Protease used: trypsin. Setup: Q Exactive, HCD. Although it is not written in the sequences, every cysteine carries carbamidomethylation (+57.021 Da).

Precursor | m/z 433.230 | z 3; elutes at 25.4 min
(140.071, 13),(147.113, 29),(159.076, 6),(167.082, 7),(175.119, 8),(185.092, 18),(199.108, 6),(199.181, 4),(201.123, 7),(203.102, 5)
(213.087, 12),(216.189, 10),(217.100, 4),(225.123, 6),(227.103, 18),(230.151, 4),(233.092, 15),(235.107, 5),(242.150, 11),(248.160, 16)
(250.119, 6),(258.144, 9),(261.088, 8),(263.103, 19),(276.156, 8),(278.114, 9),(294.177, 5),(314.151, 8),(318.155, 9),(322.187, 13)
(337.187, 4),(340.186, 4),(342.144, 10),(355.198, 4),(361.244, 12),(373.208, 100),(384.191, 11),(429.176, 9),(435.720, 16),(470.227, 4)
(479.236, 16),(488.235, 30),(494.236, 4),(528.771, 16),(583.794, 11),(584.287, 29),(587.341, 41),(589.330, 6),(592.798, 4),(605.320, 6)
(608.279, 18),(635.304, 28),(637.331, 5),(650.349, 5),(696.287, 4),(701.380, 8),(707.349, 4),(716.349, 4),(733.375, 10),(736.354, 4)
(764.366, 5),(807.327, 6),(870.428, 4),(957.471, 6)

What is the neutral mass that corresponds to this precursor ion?
1296.668 Da, where the mass equals 3 times (m/z − 1.00728).

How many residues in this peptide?
Residues: 11.

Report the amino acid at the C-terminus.
K, lysine.

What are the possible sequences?
LQVSHQEDITK
Certainty: very strong
Also possible: none

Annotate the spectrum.
- 147.113: y_1
- 225.123: b_2-NH3
- 230.151: y_2-H2O
- 242.150: b_2
- 248.160: y_2
- 361.244: y_3
- 435.720: y_7^2
- 470.227: y_8-H2O^2
- 479.236: y_8^2
- 528.771: y_9^2
- 583.794: y_10-H2O^2
- 584.287: y_10-NH3^2
- 592.798: y_10^2
- 605.320: y_5
- 716.349: y_6-NH3
- 733.375: y_6
- 870.428: y_7
- 957.471: y_8

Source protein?
Inositol monophosphatase 1 (IMPA1, P20456), residues 146 to 156.

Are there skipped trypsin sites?
Zero missed sites.

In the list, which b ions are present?
b2.

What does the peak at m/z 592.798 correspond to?
m/z 592.798 is labelled y_10^2, which refers to the last 10 residues (QVSHQEDITK), charge 2+.